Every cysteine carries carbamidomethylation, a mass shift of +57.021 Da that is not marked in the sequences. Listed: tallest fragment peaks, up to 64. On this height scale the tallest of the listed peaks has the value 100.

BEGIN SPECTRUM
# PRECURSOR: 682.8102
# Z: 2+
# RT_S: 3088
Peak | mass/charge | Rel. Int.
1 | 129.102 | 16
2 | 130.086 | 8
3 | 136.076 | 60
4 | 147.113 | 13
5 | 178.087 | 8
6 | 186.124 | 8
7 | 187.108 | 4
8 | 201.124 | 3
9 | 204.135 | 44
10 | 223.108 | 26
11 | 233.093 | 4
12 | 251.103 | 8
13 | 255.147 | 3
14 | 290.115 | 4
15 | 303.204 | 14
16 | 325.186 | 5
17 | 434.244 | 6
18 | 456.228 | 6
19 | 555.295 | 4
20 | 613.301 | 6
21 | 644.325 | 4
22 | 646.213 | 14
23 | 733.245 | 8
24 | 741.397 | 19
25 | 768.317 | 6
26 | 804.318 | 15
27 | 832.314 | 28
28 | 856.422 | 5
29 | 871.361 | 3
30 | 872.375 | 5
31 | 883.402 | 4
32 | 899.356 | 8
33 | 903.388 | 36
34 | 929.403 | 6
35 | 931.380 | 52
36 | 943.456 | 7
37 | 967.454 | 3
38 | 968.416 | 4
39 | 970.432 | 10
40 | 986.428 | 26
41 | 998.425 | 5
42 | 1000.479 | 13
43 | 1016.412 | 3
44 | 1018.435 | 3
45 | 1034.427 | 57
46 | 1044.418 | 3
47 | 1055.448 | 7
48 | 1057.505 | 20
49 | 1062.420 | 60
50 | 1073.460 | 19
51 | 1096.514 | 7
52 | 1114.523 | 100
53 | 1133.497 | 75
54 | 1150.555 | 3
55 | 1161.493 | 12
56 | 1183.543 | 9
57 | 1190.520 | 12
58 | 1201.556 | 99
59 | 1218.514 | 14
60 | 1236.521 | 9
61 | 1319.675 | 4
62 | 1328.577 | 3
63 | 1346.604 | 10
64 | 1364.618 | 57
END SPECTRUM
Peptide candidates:
* YSGGGSDSVVMVGK + a sodium ion in place of a proton (+21.982 Da) (site open) - strong, 90%
Source protein: Cytosol aminopeptidase domain-containing protein (g.27273, A0A1B6GLC1) | Neutral mass: 1363.606 Da
Annotated peaks: [(129.102, "y_1-H2O"), (130.086, "y_1-NH3"), (136.076, "immonium Y"), (147.113, "y_1"), (186.124, "y_2-H2O"), (187.108, "y_2-NH3"), (204.135, "y_2"), (223.108, "a_2"), (233.093, "b_2-H2O"), (251.103, "b_2"), (290.115, "b_3-H2O"), (303.204, "y_3"), (434.244, "y_4"), (646.213, "b_7"), (733.245, "b_8"), (804.318, "a_9"), (832.314, "b_9"), (856.422, "y_8"), (903.388, "a_10"), (931.380, "b_10"), (943.456, "y_9"), (1000.479, "y_10"), (1034.427, "a_11"), (1044.418, "b_11-H2O"), (1057.505, "y_11"), (1062.420, "b_11"), (1096.514, "y_12-H2O"), (1114.523, "y_12"), (1133.497, "a_12"), (1161.493, "b_12"), (1183.543, "y_13-H2O"), (1190.520, "a_13"), (1201.556, "y_13"), (1218.514, "b_13"), (1364.618, "prec")]

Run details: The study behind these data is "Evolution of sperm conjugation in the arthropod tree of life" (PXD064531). Sample details: organism: Cuerna striata; material: spermatostyles (pooled from several males); extract: SDS-PAGE gel slice, in-gel tryptic digest; fraction: gel slice 4. Peptides were produced with trypsin as the protease. MS instrument: Orbitrap Fusion Lumos.